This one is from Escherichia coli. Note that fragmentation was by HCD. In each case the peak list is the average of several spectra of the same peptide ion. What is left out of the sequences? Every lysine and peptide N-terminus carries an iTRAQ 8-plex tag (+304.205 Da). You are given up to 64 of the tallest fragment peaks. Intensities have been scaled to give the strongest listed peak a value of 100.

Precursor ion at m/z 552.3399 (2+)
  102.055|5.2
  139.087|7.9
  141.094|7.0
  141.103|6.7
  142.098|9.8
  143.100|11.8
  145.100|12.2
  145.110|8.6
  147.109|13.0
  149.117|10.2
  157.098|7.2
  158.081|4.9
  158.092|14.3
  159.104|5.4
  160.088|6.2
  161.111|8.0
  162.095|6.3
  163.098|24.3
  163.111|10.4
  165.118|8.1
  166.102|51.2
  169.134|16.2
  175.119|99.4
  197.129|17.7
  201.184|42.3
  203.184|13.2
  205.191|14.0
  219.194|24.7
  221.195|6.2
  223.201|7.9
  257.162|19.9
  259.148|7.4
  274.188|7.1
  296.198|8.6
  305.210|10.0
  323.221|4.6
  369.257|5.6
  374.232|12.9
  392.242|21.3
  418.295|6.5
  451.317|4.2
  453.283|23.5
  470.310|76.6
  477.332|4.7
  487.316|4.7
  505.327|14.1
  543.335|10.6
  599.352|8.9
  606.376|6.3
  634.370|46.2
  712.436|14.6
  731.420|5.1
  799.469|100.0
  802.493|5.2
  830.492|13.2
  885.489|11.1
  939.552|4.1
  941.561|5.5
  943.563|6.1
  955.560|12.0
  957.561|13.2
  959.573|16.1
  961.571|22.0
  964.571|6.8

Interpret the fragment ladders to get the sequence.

Neutral precursor mass: 1102.665 Da, from m/z 552.3399 at charge 2+.

y series read C-terminus first; origin at water plus a proton (19.018):
y1 175.119: +156.101 = R
y2 274.188: +99.069 = V
y4 470.310: +196.122 = possibly P + V (order not shown)
y5 599.352: +129.042 = E
y6 712.436: +113.084 = L/I
Delta mass, final y ion to intact peptide (MH+): 391.24 = S with the terminal +304.21

With a proton (1.007) as the starting point, the b ladder from the N-terminus reads:
b1 392.242: +391.235 = S with the terminal +304.21
b2 505.327: +113.085 = L/I
b3 634.370: +129.043 = E
b4 731.420: +97.050 = P
b5 830.492: +99.072 = V
Step from the final b ion to the whole peptide (MH+ - H2O): 255.17 = possibly R + V (order not shown)

This spectrum was matched to SLEPVVR, which has a computed mass of 1102.665 Da. The steps do not tell L from I, so the letters chosen there are not shown by the ladders.

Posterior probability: 0.99
Identified fragments:
| m/z | ion |
|---|---|
| 102.06 | immonium E |
| 158.09 | y1-NH3 |
| 175.12 | y1 |
| 257.16 | y2-NH3 |
| 274.19 | y2 |
| 296.20 | int PVV |
| 305.21 | cleaved tag |
| 392.24 | b1 |
| 453.28 | y4-NH3 |
| 470.31 | y4 |
| 477.33 | a2 |
| 487.32 | b2-H2O |
| 505.33 | b2 |
| 543.34 | precursor-H2O^2+ |
| 599.35 | y5 |
| 606.38 | a3 |
| 634.37 | b3 |
| 712.44 | y6 |
| 731.42 | b4 |
| 802.49 | a5 |
| 830.49 | b5 |